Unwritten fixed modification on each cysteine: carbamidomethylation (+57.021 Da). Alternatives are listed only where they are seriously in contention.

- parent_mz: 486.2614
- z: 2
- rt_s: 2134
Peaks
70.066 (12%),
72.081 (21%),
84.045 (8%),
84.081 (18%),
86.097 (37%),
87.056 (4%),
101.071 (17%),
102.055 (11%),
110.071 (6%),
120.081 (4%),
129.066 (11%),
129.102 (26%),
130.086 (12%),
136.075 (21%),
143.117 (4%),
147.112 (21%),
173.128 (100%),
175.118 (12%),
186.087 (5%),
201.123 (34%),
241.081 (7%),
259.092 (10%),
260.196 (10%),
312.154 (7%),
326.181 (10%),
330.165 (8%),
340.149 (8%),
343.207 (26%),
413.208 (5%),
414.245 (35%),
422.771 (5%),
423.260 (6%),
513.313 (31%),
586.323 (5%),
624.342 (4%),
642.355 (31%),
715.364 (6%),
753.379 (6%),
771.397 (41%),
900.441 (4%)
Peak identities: 175.118: y(1)+ +R; 343.207: y(3)+ +PA; 414.245: y(4)+ +A; 513.313: y(5)+ +V; 642.355: y(6)+ +E; 771.397: y(7)+ +E; 201.123: b(2)+ +SL; 330.165: b(3)+ +E; 326.181: y(3)-NH3+; 624.342: y(6)-H2O+; 753.379: y(7)-H2O+; 312.154: b(3)-H2O+; 173.128: a(2)+; 241.081: internal EE-H2O; 259.092: internal EE; 70.066: imm P; 72.081: imm V; 84.045: imm E-H2O; 86.097: imm L/I; 102.055: imm E
Peptide call: SLEEVAPAR, probability 99%
Elemental formula: C41H70N12O15
Backbone bonds with an ion: 6 of 8
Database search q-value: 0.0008
Precursor neutral mass: 970.508 Da

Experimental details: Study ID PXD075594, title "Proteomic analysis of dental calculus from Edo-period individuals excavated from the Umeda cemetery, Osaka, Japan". Cleaved with trypsin. Fragmentation by HCD; spectra measured on Q Exactive Plus.